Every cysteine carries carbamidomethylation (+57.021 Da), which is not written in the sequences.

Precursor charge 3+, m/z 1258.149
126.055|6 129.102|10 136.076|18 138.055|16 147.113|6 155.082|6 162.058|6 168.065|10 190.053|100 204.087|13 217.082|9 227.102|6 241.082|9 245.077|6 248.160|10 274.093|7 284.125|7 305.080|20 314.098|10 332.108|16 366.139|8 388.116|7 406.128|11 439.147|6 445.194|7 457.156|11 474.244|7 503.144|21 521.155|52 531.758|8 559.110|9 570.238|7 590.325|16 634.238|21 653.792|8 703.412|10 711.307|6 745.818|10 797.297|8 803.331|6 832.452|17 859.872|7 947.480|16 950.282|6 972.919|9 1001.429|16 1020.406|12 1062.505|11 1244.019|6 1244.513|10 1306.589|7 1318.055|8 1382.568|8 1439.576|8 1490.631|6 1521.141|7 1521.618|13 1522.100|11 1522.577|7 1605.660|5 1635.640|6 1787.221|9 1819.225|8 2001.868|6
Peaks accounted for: y1-H2O at 129.102, imm Y at 136.076, y1 at 147.113, y2 at 248.160, internal-GPE at 284.125, y8 2+ at 474.244, y9 2+ at 531.758, b4 at 559.110, y5 at 590.325, y11 2+ at 653.792, y6 at 703.412, y12 2+ at 711.307, y13-H3PO4 2+ at 745.818, y14-H3PO4 2+ at 803.331, y7 at 832.452, y15-H3PO4 2+ at 859.872, y8 at 947.480, b7 at 950.282, y17-H3PO4 2+ at 972.919, y18-H3PO4 2+ at 1001.429, y9 at 1062.505, y13-H3PO4 at 1490.631, y14-H3PO4 at 1605.660, y18-H3PO4 at 2001.868
Proposed sequence: M[Oxidation]DT[Phospho]DLYDEFGNYIGPELDS[Phospho]DEDDDELGRETK (prob. 95%); alternatively M[Oxidation]DTDLY[Phospho]DEFGNYIGPELDS[Phospho]DEDDDELGRETK (prob. 5%)
Mods: oxidation on M1, phosphorylation on T3 and phosphorylation on S19 | Chemical formula: C151H224N36O71P2S | Cleavages seen: 11 of 30 | Protein's organism: Homo sapiens | Stretches of unproven order: M1-D4, L5-D7, E8-S19, E21-D22, G27-E29

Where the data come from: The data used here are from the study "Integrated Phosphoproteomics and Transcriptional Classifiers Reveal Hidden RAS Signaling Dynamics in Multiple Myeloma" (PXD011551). The origin of the sample is Homo sapiens. Experimental condition: health: multiple myeloma; strain: MM.1S; extract: phosphopeptide enrichment (Fe3+-IMAC). Protein cleavage by trypsin. MS2 spectra: HCD, acquired on Q Exactive Plus.